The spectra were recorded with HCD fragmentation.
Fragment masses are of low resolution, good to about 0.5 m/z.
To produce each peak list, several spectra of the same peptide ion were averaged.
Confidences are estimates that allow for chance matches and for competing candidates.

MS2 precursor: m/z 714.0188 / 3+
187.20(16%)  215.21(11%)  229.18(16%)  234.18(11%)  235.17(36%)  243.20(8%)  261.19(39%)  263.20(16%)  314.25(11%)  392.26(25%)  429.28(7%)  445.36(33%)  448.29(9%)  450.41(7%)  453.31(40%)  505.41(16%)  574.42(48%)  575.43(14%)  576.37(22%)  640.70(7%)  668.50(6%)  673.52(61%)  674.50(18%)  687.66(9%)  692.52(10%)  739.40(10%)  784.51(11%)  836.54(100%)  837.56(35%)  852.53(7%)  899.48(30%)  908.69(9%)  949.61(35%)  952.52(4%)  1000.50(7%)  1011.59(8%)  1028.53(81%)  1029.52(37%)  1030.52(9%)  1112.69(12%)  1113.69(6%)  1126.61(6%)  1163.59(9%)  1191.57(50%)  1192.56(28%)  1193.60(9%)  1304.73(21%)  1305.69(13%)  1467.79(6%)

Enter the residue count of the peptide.
The peptide is 18 residues long.

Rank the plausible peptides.
IHMAPFSDEYLYVEIANK
Confidence: 0.99

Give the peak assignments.
234.18 b2-NH3+; 243.20 y2-H2O+; 261.19 y2+; 314.25 y3-H2O+; 445.36 y4+; 450.41 b8++; 453.31 b4+; 574.42 y5+; 575.43 y5+ isotope; 673.52 y6+; 674.50 y6+ isotope; 784.51 b7+; 836.54 y7+; 837.56 y7+ isotope; 899.48 b8+; 949.61 y8+; 1000.50 a9+; 1028.53 b9+; 1029.52 b9+ isotope; 1112.69 y9+; 1113.69 y9+ isotope; 1163.59 a10+; 1191.57 b10+; 1192.56 b10+ isotope; 1304.73 b11+; 1305.69 b11+ isotope; 1467.79 b12+

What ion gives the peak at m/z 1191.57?
At m/z 1191.57: b10+, corresponding to the first 10 residues (IHMAPFSDEY), charge 1+.

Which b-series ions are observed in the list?
b4, b7, b8, b9, b10, b11 and b12.

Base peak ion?
m/z 836.54 represents y7+, namely the last 7 residues (YVEIANK), charge 1+.